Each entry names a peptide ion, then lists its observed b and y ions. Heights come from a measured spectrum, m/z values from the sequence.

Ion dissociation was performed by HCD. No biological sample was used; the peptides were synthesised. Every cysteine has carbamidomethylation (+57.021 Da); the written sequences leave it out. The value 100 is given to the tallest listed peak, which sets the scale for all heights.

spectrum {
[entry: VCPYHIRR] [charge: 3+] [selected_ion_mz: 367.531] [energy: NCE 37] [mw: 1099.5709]
#Product m/z,Abundance [%],ion
175.119,100,y1
222.656,1,y3(2+)
260.106,9,b2
291.185,36,y4(2+)
331.220,5,y2
372.717,35,y5(2+)
421.243,62,y6(2+)
444.304,10,y3
501.259,7,y7(2+)
581.363,14,y4
744.426,7,y5
841.479,1,y6
}

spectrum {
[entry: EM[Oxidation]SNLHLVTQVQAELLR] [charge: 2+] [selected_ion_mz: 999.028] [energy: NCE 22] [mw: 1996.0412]
#Product m/z,Abundance [%],ion
175.119,25,y1
288.203,12,y2
401.287,19,y3
478.160,9,b4
530.330,13,y4
591.244,27,b5
601.367,21,y5
703.909,15,y12(2+)
728.303,44,b6
729.425,29,y6
760.451,7,y13(2+)
828.494,25,y7
841.387,67,b7
855.430,8,b15(2+)
860.989,26,y15(2+)
934.507,36,y16(2+)
940.456,76,b8
956.552,20,y8
1041.503,10,b9
1057.600,100,y9
1156.668,84,y10
1169.562,10,b10
1268.630,14,b11
1269.753,50,y11
1406.811,38,y12
1596.769,11,b14
1822.937,7,b16
}

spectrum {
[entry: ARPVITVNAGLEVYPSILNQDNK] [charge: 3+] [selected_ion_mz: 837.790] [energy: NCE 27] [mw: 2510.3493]
#Product m/z,Abundance [%],ion
147.113,2,y1
228.146,2,b2
252.624,2,y4(2+)
261.156,4,y2
376.183,3,y3
424.267,2,b4
426.259,4,b8(2+)
461.777,8,b9(2+)
490.288,16,b10(2+)
504.241,3,y4
514.772,31,y9(2+)
537.351,7,b5
546.830,15,b11(2+)
596.304,16,y10(2+)
611.351,45,b12(2+)
618.284,12,y5
638.398,5,b6
660.885,12,b13(2+)
731.368,10,y6
737.467,11,b7
742.417,4,b14(2+)
844.452,4,y7
851.510,4,b8
922.547,9,b9
931.484,9,y8
979.568,29,b10
1028.537,100,y9
1092.652,12,b11
1191.600,40,y10
1221.695,26,b12
1290.669,9,y11
1320.763,18,b13
1419.711,7,y12
1483.827,16,b14
}

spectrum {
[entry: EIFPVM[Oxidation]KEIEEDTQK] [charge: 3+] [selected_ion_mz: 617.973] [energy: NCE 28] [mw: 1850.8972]
#Product m/z,Abundance [%],ion
147.113,7,y1
243.134,30,b2
275.171,2,y2
375.169,1,y6(2+)
376.219,8,y3
390.202,3,b3
431.231,1,b7(2+)
431.711,1,y7(2+)
491.246,6,y4
495.752,1,b8(2+)
560.280,5,y9(2+)
586.324,1,b5
620.289,12,y5
633.798,17,y10(2+)
683.332,12,y11(2+)
731.858,100,y12(2+)
733.359,6,b6
749.331,22,y6
789.374,1,b13(2+)
805.393,58,y13(2+)
861.454,2,b7
861.935,1,y14(2+)
862.415,9,y7
990.496,2,b8
991.458,5,y8
1119.553,4,y9
1266.588,1,y10
1365.657,1,y11
}

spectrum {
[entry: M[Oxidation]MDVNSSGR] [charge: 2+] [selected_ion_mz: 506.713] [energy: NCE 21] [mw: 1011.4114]
#Product m/z,Abundance [%],ion
279.083,44,b2
319.172,10,y3
394.110,33,b3
406.204,16,y4
493.179,24,b4
520.247,63,y5
619.316,30,y6
734.343,100,y7
865.383,13,y8
}

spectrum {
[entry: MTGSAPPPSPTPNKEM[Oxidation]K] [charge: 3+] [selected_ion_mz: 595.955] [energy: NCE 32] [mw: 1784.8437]
#Product m/z,Abundance [%],ion
147.113,2,y1
233.095,16,b2
290.117,1,b3
294.148,5,y2
377.149,2,b4
381.694,3,y6(2+)
423.191,1,y3
432.218,1,y7(2+)
448.186,4,b5
480.745,4,y8(2+)
524.261,1,y9(2+)
545.239,3,b6
551.286,1,y4
572.787,7,y10(2+)
621.313,36,y11(2+)
642.292,1,b7
665.329,1,y5
669.840,100,y12(2+)
705.358,7,y13(2+)
748.874,2,y14(2+)
762.381,10,y6
777.385,18,y15(2+)
826.376,1,b9
827.909,8,y16(2+)
863.429,1,y7
960.482,8,y8
1047.514,3,y9
1144.567,9,y10
1241.620,9,y11
1338.672,1,y12
}

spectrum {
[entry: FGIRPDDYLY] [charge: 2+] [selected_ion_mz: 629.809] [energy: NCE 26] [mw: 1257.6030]
#Product m/z,Abundance [%],ion
182.081,44,y1
205.097,1,b2
295.165,17,y2
401.198,2,b7(2+)
474.282,6,b4
482.730,17,b8(2+)
539.272,12,b9(2+)
573.255,1,y4
686.362,2,b6
785.335,2,y6
801.389,18,b7
941.436,2,y7
964.452,100,b8
1054.520,1,y8
1077.536,54,b9
1111.542,2,y9
}

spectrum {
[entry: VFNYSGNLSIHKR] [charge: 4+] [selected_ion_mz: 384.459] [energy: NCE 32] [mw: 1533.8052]
#Product m/z,Abundance [%],ion
175.119,40,y1
220.640,15,y3(2+)
247.144,47,b2
277.182,11,y4(2+)
303.214,26,y2
320.698,23,y5(2+)
361.187,61,b3
377.240,26,y6(2+)
434.262,8,y7(2+)
440.273,68,y3
462.772,42,y8(2+)
506.288,10,y9(2+)
524.250,10,b4
553.357,37,y4
640.389,100,y5
753.473,20,y6
924.537,3,y8
1011.569,2,y9
}